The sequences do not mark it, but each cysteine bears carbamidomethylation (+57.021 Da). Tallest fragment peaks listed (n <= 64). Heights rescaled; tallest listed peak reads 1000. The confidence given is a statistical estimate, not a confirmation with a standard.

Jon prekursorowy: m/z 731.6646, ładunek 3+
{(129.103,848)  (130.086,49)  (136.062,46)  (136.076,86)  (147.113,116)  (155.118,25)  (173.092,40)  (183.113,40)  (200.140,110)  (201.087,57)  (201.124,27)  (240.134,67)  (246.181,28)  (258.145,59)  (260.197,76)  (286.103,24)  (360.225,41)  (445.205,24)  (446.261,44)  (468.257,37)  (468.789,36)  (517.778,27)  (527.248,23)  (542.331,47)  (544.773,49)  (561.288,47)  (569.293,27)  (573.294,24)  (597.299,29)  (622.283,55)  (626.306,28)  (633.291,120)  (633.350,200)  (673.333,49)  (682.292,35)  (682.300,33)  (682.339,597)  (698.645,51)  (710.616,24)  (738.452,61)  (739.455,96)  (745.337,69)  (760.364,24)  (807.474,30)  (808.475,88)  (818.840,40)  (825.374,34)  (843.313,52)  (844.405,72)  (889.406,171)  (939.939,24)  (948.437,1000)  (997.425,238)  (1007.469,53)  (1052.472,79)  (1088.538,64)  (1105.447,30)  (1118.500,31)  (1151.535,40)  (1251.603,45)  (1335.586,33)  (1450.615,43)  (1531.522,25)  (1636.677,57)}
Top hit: AKPVRDEYEYVS[Phospho]DDGELK
Match confidence: 90%
Error: +2.1 ppm
Intensity explained: 57%
Cleavages seen: 8 of 17
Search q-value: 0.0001
Source protein: Lysine-specific demethylase PHF2 (Phf2, Q9WTU0)
Measured neutral mass: 2191.972 Da
Stretches of unproven order: A1-K2, P3-E9, S12-D13, G15-E16
Assignments:
{(129.103,848)(y1-18)  (130.086,49)(y1-17)  (136.062,46)(unknown)  (136.076,86)(immonium Y)  (147.113,116)(y1)  (155.118,25)(unknown)  (173.092,40)(unknown)  (183.113,40)(b2-17)  (200.140,110)(b2)  (201.087,57)(unknown)  (201.124,27)(unknown)  (240.134,67)(unknown)  (246.181,28)(unknown)  (258.145,59)(unknown)  (260.197,76)(y2)  (286.103,24)(unknown)  (360.225,41)(unknown)  (445.205,24)(unknown)  (446.261,44)(y4)  (468.257,37)(internal PVRD)  (468.789,36)(unknown)  (517.778,27)(unknown)  (527.248,23)(unknown)  (542.331,47)(unknown)  (544.773,49)(b9^2)  (561.288,47)(y5)  (569.293,27)(unknown)  (573.294,24)(unknown)  (597.299,29)(internal PVRDE)  (622.283,55)(unknown)  (626.306,28)(b10^2)  (633.291,120)(unknown)  (633.350,200)(unknown)  (673.333,49)(unknown)  (682.292,35)(unknown)  (682.300,33)(unknown)  (682.339,597)(unknown)  (698.645,51)(unknown)  (710.616,24)(unknown)  (738.452,61)(unknown)  (739.455,96)(unknown)  (745.337,69)(y7-98)  (760.364,24)(internal PVRDEY)  (807.474,30)(unknown)  (808.475,88)(unknown)  (818.840,40)(unknown)  (825.374,34)(b14-98^2)  (843.313,52)(y7)  (844.405,72)(y8-98)  (889.406,171)(unknown)  (939.939,24)(unknown)  (948.437,1000)(y16-98^2)  (997.425,238)(y16^2)  (1007.469,53)(y9-98)  (1052.472,79)(y17-18^2)  (1088.538,64)(b9)  (1105.447,30)(y9)  (1118.500,31)(unknown)  (1151.535,40)(unknown)  (1251.603,45)(b10)  (1335.586,33)(unknown)  (1450.615,43)(unknown)  (1531.522,25)(unknown)  (1636.677,57)(unknown)}

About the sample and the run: Taxonomy: Mus musculus. The study asks how loss of the nuclear-envelope phosphatase CTDNEP1 drives MYC-amplified medulloblastoma. Label-free phosphoproteomics compared primary cerebellar neural progenitor cells from Ctdnep1 conditional knockout mice with control mice to find candidate CTDNEP1 substrates. The sample: material: cerebellar neural progenitor cells (primary culture); extract: phosphopeptides. Cleaved with trypsin. Instrument = LTQ Orbitrap Elite.